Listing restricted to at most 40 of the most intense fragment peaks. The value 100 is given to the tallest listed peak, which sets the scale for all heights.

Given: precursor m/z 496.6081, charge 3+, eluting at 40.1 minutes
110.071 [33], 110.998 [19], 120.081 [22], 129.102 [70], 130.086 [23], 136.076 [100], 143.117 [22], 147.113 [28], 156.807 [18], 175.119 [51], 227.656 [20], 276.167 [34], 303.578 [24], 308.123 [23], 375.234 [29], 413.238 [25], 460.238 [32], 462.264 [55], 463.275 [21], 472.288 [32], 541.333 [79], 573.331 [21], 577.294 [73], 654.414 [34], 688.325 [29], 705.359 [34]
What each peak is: y1 +R 175.119, y2 +T 276.167, y3 +V 375.234, y4 +S 462.264, y5 +D 577.294, y6 +Q 705.359, b5 541.333, b6 +L 654.414, y6-NH3 688.325, internal IGEL 413.238
First choice: KIGELLEQDSVTR
Confidence: firm
Other contenders: none found
Modifications: none; Elemental formula: C63H110N18O23; Mass error: +2.2 ppm; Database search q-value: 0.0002; Protein match: ADP-ribosylhydrolase ARH3 (ADPRS, Q3SYV9); Position in protein: 249-261; Species: Bos taurus; Precursor neutral mass: 1486.802 Da

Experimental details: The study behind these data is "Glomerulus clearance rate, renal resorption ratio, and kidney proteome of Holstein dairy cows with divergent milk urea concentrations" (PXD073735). Sample species: Bos taurus. Conditions of this sample: strain: German Holstein; material: kidney cortex and medulla; medium: total mixed ration, 15% crude protein. The sample was digested using trypsin. Acquisition instrument: Q Exactive HF.